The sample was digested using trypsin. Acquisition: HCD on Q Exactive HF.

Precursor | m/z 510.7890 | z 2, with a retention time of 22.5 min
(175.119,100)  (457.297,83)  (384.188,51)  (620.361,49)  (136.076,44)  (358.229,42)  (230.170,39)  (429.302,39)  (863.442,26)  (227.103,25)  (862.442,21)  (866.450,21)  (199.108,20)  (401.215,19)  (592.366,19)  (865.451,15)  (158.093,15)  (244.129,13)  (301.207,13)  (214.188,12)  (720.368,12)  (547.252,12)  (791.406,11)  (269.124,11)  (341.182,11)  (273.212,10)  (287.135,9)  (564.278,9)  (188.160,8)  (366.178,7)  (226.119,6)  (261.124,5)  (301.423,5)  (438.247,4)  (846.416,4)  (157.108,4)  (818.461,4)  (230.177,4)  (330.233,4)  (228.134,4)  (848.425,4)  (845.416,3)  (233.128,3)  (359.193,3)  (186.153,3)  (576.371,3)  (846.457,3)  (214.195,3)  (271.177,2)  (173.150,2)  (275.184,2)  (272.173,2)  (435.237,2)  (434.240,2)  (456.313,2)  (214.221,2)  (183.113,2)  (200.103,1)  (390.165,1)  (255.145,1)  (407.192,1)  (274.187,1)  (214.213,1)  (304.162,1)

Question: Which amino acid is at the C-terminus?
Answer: That is arginine (R).

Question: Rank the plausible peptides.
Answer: [+229.1629]-AGVYPER (99%)

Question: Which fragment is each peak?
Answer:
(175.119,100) [y1]  (457.297,83) [b3]  (384.188,51) [y3-NH3]  (620.361,49) [b4]  (136.076,44) [imm(Y)]  (358.229,42) [b2]  (230.170,39) [whole tag]  (429.302,39) [a3]  (863.442,26) [?]  (227.103,25) [internal PE]  (862.442,21) [?]  (866.450,21) [?]  (199.108,20) [internal PE-CO]  (401.215,19) [y3]  (592.366,19) [a4]  (865.451,15) [?]  (158.093,15) [y1-NH3]  (244.129,13) [?]  (301.207,13) [b1]  (214.188,12) [?]  (720.368,12) [y6]  (547.252,12) [y4-NH3]  (791.406,11) [?]  (269.124,11) [?]  (341.182,11) [?]  (273.212,10) [a1]  (287.135,9) [y2-NH3]  (564.278,9) [y4]  (188.160,8) [?]  (366.178,7) [?]  (226.119,6) [?]  (261.124,5) [internal YP]  (301.423,5) [?]  (438.247,4) [?]  (846.416,4) [?]  (157.108,4) [y1-H2O]  (818.461,4) [a6]  (230.177,4) [?]  (330.233,4) [a2]  (228.134,4) [?]  (848.425,4) [?]  (845.416,3) [?]  (233.128,3) [internal YP-CO]  (359.193,3) [?]  (186.153,3) [?]  (576.371,3) [?]  (846.457,3) [b6]  (214.195,3) [?]  (271.177,2) [?]  (173.150,2) [?]  (275.184,2) [?]  (272.173,2) [?]  (435.237,2) [?]  (434.240,2) [?]  (456.313,2) [?]  (214.221,2) [?]  (183.113,2) [?]  (200.103,1) [?]  (390.165,1) [internal YPE]  (255.145,1) [?]  (407.192,1) [?]  (274.187,1) [?]  (214.213,1) [?]  (304.162,1) [y2]

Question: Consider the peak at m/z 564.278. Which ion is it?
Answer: m/z 564.278 represents y4, namely the last 4 residues (YPER), charge 1+.